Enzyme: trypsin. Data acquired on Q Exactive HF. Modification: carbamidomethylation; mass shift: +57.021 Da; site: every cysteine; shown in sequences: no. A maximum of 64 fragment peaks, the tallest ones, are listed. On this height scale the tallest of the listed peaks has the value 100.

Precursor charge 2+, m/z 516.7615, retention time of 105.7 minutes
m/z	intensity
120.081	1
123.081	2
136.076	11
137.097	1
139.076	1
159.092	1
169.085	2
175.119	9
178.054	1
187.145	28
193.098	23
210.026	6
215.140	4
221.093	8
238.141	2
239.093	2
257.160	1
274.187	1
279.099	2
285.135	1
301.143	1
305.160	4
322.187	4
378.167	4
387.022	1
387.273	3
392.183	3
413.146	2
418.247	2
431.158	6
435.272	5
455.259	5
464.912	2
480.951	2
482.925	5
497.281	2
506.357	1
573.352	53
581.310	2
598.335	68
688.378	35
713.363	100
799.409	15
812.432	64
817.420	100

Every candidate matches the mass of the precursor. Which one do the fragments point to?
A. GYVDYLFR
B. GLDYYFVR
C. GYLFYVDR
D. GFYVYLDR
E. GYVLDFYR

A, that is, GYVDYLFR. b and y ion matches: 7 for A, 2 for B, 3 for C, 1 for D and 4 for E.

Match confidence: 99%
Matched peaks: [(120.081, "imm(F)"), (136.076, "imm(Y)"), (175.119, "y1"), (193.098, "a2"), (221.093, "b2"), (279.099, "DY internal"), (305.160, "y2-NH3"), (322.187, "y2"), (378.167, "YVD internal"), (392.183, "DYL internal"), (418.247, "y3-NH3"), (435.272, "y3"), (581.310, "y4-NH3"), (598.335, "y4"), (713.363, "y5"), (812.432, "y6")]
Probable second peptide in the scan: TLEDWLVR [z=2] - b2 215.140, y2 274.187, y3 387.273, y4 573.352, y5 688.378, y6 817.420